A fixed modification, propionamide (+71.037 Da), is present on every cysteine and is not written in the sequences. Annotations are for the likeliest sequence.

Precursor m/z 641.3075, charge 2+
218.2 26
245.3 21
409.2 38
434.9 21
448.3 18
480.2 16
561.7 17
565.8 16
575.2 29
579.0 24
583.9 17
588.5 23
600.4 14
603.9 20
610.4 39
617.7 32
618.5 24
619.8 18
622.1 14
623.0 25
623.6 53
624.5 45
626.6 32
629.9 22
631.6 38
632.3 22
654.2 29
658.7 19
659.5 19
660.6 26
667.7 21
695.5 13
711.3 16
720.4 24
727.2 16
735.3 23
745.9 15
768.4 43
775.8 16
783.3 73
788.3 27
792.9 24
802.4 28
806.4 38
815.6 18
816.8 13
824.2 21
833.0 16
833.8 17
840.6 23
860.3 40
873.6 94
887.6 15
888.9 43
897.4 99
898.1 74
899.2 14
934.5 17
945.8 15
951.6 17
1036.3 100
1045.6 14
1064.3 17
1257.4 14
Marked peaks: 448.3 [y4]; 802.4 [y7 +QII]; 873.6 [y8 +A]; 1036.3 [y9 +Y]; 409.2 [b3 +NMY]; 480.2 [b4 +A]; 1064.3 [b9]; 218.2 [y2 or a2]; 632.3 [precursor-H2O^2+]
Shortlist:
#1 NMYAQIIDDAK	99%
Modifications: none | Formula: C55H88N14O19S | Neutral mass: 1280.600 Da | Residues the ladder does not order: N1-M2, Q5-I7, A10-K11

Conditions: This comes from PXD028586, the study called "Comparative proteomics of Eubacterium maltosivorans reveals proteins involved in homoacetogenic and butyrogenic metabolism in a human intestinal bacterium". Sample species: Eubacterium maltosivorans. Eubacterium maltosivorans, a human intestinal acetogen, was grown on lactate plus acetate, on H2/CO2, or on glucose to find proteins involved in lactate use and in the Wood-Ljungdahl pathway. Cell proteomes from each growth condition (three biological replicates each) were compared. Sample conditions: material: cells; time: late exponential phase. Protease: trypsin. The instrument in this experiment was LTQ Orbitrap; ions were fragmented by CID. Fragments were measured at unit resolution, so match them within 0.5 m/z.